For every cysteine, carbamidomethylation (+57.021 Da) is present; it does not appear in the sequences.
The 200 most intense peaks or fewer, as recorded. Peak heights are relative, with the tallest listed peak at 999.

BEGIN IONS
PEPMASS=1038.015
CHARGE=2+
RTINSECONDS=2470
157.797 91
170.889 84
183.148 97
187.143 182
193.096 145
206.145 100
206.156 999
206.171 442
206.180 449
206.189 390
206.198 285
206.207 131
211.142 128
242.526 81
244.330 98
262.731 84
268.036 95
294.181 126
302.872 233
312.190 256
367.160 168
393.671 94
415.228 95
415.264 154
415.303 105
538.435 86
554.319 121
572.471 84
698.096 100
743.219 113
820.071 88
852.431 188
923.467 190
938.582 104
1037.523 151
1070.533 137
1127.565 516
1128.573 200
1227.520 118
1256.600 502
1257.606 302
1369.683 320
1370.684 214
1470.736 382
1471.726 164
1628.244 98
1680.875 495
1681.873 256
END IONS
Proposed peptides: {"SSGYPLTIEGFAYLWSGAR": "90%"}
Modified residues: none; Calculated mass: 2074.0160 Da; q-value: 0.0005; Protein: Heterogeneous nuclear ribonucleoprotein U-like protein 1 (Hnrnpul1, Q8VDM6); Location: 230-248; Order not shown by the fragments: S1-Y4, P5-L6, Y13-R19
Identified fragments:
852.431 → y7
923.467 → y8
1070.533 → y9
1127.565 → y10
1256.600 → y11
1369.683 → y12
1470.736 → y13
1680.875 → y15
294.181 → PLT-H2O internal
312.190 → PLT internal
554.319 → PLTIE internal
1128.573 → y10 13C
1257.606 → y11 13C
1370.684 → y12 13C
1681.873 → y15 13C

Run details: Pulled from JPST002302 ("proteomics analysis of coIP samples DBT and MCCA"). The sample was prepared from Mus musculus. Recorded for this sample: treatment: anti-DBT antibody pull-down. The digest was prepared with trypsin. Instrument: Q Exactive, HCD.